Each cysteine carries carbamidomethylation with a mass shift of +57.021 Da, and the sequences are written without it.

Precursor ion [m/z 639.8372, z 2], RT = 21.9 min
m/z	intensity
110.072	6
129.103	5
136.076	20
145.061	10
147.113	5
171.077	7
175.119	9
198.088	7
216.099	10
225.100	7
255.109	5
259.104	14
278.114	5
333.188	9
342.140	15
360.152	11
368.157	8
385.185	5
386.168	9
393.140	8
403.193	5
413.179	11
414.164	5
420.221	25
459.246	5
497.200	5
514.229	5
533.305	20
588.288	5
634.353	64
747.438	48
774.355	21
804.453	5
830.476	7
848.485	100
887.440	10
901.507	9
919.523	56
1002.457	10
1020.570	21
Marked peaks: 175.12: y1 +R | 333.19: y3 +GT | 420.22: y4 +S | 533.31: y5 +I | 634.35: y6 +T | 747.44: y7 +L | 848.49: y8 +T | 919.52: y9 +A | 1020.57: y10 +T | 145.06: b2 +SG | 259.10: b3 +N | 360.15: b4 +T | 403.19: y4-NH3 | 830.48: y8-H2O | 901.51: y9-H2O | 342.14: b4-H2O | 413.18: b5-H2O | 414.16: b5-NH3 | 514.23: b6-H2O | 198.09: int. NT-H2O | 216.10: int. NT
ID: SGNTATLTISGTR - very high, 99%
Modified residues: none; Formula: C51H91N17O21; Theoretical neutral mass: 1277.6575 Da; Mass error: +1.8 ppm; Intensity explained: 75%; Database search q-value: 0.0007; Specificity: one end was not made by the enzyme

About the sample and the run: The sample was sourced from Ursus arctos arctos. Conditions of this sample: material: blood plasma (EDTA); extract: 50K MWCO filter permeate. Proteins were cut into peptides with trypsin. Spectra were recorded on Q Exactive HF using HCD fragmentation.